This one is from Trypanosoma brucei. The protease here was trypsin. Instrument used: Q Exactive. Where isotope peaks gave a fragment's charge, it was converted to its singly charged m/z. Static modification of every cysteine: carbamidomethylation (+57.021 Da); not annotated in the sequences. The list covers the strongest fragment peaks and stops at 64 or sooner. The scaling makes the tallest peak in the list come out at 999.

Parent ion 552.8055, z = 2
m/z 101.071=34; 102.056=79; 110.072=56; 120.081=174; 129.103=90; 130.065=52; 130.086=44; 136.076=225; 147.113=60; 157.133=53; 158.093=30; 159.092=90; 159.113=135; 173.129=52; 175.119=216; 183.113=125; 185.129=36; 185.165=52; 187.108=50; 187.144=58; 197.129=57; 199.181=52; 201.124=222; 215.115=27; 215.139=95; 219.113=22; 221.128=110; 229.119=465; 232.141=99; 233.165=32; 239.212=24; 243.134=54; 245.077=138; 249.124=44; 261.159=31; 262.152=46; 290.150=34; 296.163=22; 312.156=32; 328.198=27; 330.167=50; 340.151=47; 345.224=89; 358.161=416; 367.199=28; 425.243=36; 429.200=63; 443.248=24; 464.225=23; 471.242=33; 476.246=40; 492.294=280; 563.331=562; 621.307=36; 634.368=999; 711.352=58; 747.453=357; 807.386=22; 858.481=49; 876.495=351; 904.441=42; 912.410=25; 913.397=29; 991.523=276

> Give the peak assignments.
y1+ +R 175.119; y2+ +G 232.141; y3+ +I 345.224; y4+ +F 492.294; y5+ +A 563.331; y6+ +A 634.368; y7+ +L 747.453; y8+ +E 876.495; y9+ +D 991.523; b2+ +LD 229.119; b3+ +E 358.161; b4+ +L 471.242; y1-NH3+ 158.093; y2-NH3+ 215.115; y3-NH3+ 328.198; y8-H2O+ 858.481; b3-H2O+ 340.151; a2+ 201.124; a3+ 330.167; a4+ 443.248; int LA-CO 157.133; int LA 185.129; int EL-CO 215.139; int AF 219.113; int FI-CO 233.165; int EL 243.134; int DE 245.077; int FI 261.159; int AAF 290.150; int DELA 429.200; Imm-E 102.056; Imm-F 120.081

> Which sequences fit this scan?
LDELAAFIGR
Confidence in the match: 99%